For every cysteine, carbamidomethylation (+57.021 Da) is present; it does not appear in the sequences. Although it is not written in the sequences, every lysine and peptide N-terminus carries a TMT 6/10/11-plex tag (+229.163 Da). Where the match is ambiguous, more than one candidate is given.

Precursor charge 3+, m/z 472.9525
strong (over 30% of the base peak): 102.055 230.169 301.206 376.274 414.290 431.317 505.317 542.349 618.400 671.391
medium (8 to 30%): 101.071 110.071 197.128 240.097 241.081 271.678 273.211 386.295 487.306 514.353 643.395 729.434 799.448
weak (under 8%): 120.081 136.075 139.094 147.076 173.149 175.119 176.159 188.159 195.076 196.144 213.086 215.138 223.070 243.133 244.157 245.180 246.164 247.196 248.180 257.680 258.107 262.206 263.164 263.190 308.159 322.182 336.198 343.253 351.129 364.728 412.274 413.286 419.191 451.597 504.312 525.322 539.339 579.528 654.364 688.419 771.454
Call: ALQEQLEK (99%)
Modified residues: only the fixed ones
Elemental formula: C57[13C]8H111N13[15N]2O19
Theoretical neutral mass: 1415.8390 Da
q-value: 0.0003
Organism: Mus musculus
Precursor neutral mass: 1415.836 Da
Assignments:
* 376.274 = y1+
* 505.317 = y2+
* 618.400 = y3+
* 301.206 = b1+
* 414.290 = b2+
* 542.349 = b3+
* 671.391 = b4+
* 799.448 = b5+
* 487.306 = y2-H2O+
* 244.157 = y2-H2O++
* 729.434 = y4-NH3+
* 364.728 = y4-H2O++
* 525.322 = b3-NH3+
* 654.364 = b4-NH3+
* 273.211 = a1+
* 386.295 = a2+
* 514.353 = a3+
* 643.395 = a4+
* 771.454 = a5+
* 215.138 = internal-LE-CO
* 240.097 = internal-QE-H2O
* 243.133 = internal-LE
* 258.107 = internal-QE
* 101.071 = immonium Q
* 102.055 = immonium E
* 230.169 = cleaved tag

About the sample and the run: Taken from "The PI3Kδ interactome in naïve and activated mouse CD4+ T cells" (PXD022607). Sample: Mus musculus. Sample details: material: CD4+ T cell blasts; extract: streptavidin affinity purification; mixed: p110δ-AviTag vs control pull-down, unstimulated vs TCR-stimulated. The proteins underwent trypsin digestion. Instrument: Q Exactive Plus, HCD.